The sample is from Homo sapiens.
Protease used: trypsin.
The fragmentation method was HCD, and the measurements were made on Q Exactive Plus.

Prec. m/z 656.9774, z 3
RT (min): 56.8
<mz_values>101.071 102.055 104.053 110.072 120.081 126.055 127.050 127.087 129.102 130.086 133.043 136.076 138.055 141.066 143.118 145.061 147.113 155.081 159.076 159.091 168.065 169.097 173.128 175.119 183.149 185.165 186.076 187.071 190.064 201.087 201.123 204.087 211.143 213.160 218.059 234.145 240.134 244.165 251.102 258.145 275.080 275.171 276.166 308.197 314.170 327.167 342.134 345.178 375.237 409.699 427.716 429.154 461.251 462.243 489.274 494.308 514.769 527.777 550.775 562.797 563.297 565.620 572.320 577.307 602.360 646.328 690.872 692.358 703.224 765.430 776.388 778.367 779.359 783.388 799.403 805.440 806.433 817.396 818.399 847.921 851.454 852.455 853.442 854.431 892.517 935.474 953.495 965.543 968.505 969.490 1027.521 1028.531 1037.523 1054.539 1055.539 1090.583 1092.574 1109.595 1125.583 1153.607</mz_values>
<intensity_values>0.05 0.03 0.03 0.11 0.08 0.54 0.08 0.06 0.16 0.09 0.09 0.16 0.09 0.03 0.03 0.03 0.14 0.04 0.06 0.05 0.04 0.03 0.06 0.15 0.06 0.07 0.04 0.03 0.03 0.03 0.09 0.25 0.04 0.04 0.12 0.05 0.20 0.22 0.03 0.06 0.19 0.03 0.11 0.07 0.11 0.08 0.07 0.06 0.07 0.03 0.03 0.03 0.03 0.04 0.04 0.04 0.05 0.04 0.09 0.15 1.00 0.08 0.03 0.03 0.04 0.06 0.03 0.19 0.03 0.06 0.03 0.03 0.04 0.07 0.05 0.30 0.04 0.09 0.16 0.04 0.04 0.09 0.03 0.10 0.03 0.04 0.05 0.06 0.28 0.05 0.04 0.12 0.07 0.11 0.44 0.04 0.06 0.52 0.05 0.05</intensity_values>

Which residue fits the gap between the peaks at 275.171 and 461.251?
The gap is 186.080, which matches tryptophan (W), residue mass 186.079.

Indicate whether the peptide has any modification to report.
Yes. On the peptide: carbamidomethylation on C1 and carbamidomethylation on C6.

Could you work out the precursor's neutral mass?
By the relation M = (m/z − 1.00728) × 3, M is 1967.910 Da.

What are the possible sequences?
{"C(cam)GGPGC(cam)GGLVTVAHNAWQK": "99%"}

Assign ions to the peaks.
101.071 (immonium Q), 110.072 (immonium H), 129.102 (y(1)-H2O), 130.086 (y(1)-NH3), 133.043 (a(1)), 147.113 (y(1)), 159.091 (immonium W), 190.064 (a(2)), 218.059 (b(2)), 258.145 (y(2)-NH3), 275.080 (b(3)), 275.171 (y(2)), 427.716 (y(7)++), 429.154 (b(5)), 461.251 (y(3)), 527.777 (y(9)++), 565.620 (y(16)+++), 577.307 (y(10)++), 646.328 (y(5)), 690.872 (y(13)++), 703.224 (b(8)), 783.388 (y(6)), 799.403 (y(15)++), 847.921 (y(16)++), 854.431 (y(7)), 953.495 (y(8)), 1037.523 (y(9)-NH3), 1054.539 (y(9)), 1153.607 (y(10))